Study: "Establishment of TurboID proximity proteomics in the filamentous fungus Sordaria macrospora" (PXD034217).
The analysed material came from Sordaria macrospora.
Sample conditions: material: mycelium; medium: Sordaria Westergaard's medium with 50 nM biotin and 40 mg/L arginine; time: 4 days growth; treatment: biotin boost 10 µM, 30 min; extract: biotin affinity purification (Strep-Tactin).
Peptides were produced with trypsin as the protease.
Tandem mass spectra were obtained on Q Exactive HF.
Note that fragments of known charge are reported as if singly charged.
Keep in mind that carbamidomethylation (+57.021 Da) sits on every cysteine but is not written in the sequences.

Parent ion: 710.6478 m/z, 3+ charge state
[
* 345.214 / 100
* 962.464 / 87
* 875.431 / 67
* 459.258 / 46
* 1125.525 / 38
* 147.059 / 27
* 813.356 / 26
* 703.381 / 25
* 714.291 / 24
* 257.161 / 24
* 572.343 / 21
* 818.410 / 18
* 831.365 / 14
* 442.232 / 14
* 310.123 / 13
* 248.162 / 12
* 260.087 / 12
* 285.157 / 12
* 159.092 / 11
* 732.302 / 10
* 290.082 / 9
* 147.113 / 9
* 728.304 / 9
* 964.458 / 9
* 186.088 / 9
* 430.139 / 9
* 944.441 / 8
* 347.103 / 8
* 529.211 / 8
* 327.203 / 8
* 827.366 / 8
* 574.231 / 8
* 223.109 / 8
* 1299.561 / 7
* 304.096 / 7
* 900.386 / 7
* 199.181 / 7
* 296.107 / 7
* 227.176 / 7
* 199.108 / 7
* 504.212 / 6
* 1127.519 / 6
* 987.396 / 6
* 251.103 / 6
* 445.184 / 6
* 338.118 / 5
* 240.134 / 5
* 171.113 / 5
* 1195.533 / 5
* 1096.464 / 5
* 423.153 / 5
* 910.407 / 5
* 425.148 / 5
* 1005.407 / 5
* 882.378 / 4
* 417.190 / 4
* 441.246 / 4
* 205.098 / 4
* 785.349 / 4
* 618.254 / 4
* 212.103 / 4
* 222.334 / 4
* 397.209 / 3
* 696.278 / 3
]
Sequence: unidentified